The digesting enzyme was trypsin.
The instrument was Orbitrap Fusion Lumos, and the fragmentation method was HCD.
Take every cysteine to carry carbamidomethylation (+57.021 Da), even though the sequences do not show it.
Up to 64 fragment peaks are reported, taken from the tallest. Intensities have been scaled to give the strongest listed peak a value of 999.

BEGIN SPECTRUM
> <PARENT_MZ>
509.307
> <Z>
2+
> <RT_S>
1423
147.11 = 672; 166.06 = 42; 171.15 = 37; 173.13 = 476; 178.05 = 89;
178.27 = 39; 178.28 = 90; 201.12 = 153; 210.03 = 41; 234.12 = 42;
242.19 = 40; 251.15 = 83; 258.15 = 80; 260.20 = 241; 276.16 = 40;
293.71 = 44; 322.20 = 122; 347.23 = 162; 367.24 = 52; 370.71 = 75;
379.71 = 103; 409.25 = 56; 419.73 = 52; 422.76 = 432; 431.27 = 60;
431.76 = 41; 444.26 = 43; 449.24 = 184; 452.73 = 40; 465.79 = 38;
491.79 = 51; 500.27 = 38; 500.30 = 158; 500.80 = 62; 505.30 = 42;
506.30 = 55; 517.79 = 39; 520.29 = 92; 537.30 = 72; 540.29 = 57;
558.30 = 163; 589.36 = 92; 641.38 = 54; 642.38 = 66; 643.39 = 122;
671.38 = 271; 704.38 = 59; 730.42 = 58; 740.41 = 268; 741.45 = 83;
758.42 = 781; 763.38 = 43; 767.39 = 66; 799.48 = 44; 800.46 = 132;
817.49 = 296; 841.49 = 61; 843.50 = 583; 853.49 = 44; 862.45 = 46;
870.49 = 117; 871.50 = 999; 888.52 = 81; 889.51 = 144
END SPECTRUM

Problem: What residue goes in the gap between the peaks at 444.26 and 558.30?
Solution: The spacing comes out at 114.04. That corresponds to asparagine (N), residue mass 114.04.

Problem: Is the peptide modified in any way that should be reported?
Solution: Modifications to report: none.

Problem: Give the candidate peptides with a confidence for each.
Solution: SLSRNISLK
Certainty: confident
Competing matches: -

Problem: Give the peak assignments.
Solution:
y1: 147.11
a2: 173.13
b2: 201.12
y2-H2O: 242.19
y2: 260.20
y3: 347.23
b7-H2O²⁺: 370.71
b7²⁺: 379.71
y7²⁺: 409.25
b4: 444.26
y8²⁺: 465.79
parent-H2O²⁺: 500.30
parent-NH3²⁺: 500.80
b5-H2O: 540.29
b5: 558.30
a6: 643.39
b6: 671.38
a7: 730.42
b7-H2O: 740.41
b7: 758.42
y7-H2O: 799.48
y7-NH3: 800.46
y7: 817.49
a8: 843.50
b8-H2O: 853.49
b8: 871.50

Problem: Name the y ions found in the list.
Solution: y1, y2, y3, y7 and y8.

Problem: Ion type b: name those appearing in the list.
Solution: b2, b4, b5, b6, b7 and b8.

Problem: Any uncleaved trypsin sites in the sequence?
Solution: 1, on the C-terminal side of R4.

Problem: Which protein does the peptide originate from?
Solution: NHS-like protein 1 (NHSL1, Q5SYE7, Homo sapiens), residues 662 to 670.